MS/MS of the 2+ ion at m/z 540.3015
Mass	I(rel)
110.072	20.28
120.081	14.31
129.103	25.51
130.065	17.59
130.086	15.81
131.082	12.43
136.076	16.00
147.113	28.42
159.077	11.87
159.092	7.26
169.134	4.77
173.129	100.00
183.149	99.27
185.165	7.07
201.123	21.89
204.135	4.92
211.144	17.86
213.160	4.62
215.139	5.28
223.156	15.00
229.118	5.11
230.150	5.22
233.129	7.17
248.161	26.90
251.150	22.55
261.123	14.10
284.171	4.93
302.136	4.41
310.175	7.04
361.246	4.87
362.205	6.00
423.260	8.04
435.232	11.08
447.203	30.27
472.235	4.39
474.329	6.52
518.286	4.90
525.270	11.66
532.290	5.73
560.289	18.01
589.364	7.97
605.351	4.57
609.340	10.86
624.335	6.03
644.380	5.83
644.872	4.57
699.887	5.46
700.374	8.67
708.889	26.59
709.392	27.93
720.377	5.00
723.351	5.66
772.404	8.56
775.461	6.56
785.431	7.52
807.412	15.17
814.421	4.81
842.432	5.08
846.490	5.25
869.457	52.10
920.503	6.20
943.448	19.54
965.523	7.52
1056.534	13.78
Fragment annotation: 147.113 -> y1 +K, 310.175 -> y2 +Y, 423.260 -> y3 +L, 609.340 -> y4 +W, 772.404 -> y5 +Y, 869.457 -> y6 +P, 435.232 -> y6^2, 211.144 -> b2 +PI, 129.103 -> y1-H2O, 130.086 -> y1-NH3, 965.523 -> y7-NH3, 183.149 -> a2, 447.203 -> int. PYW, 560.289 -> int. IPYW, 723.351 -> int. PYWLY, 136.076 -> immonium Y, 159.092 -> immonium W
Assignment: PIPYWLYK - very high, 99%
Modifications: none; Chemical formula: C57H78N10O11; Theoretical neutral mass: 1078.5852 Da; Precursor mass error: +3.0 ppm; Share of listed intensity explained: 40%; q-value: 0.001; Protein's organism: Mus musculus; Residues whose order the peaks leave open: P1-I2

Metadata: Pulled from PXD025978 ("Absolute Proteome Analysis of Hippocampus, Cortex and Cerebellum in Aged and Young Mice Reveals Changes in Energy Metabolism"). The origin of the sample is Mus musculus. Sample conditions: strain: C57BL/10J; extract: SDS lysate, MED FASP LysC and trypsin digest. Proteins were proteolysed with trypsin. Data were collected with HCD fragmentation on Q Exactive HF.